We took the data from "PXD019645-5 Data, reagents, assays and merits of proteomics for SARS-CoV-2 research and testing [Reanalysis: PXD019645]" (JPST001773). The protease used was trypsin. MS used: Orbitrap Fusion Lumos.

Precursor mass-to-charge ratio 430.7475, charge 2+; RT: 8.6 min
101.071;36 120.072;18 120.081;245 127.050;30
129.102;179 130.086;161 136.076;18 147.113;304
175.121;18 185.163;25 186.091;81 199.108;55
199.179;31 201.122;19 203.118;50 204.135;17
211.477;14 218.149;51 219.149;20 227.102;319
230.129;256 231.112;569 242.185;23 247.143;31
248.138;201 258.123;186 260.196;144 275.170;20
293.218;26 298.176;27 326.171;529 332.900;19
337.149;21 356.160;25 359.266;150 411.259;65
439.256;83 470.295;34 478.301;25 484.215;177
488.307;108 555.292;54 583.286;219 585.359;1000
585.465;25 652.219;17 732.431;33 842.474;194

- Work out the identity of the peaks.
  147.113 y1, 260.196 y2, 359.266 y3, 488.307 y4, 585.359 y5, 732.431 y6, 129.102 y1-H2O, 130.086 y1-NH3, 242.185 y2-H2O, 470.295 y4-H2O, 258.123 b2-H2O, 356.160 b3-NH3, 484.215 b4-H2O, 583.286 b5-H2O, 101.071 a1, 248.138 a2, 199.108 PE-CO internal, 227.102 PE internal, 326.171 PEV internal, 439.256 PEVI internal, 120.081 imm(F)

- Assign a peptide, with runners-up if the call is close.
  QFPEVIK (0.99)

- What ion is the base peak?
  m/z 585.359 is assigned as y5, that is, the last 5 residues (PEVIK), charge 1+.

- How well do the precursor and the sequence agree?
  Calculated m/z: 430.7475; error: +0.1 ppm.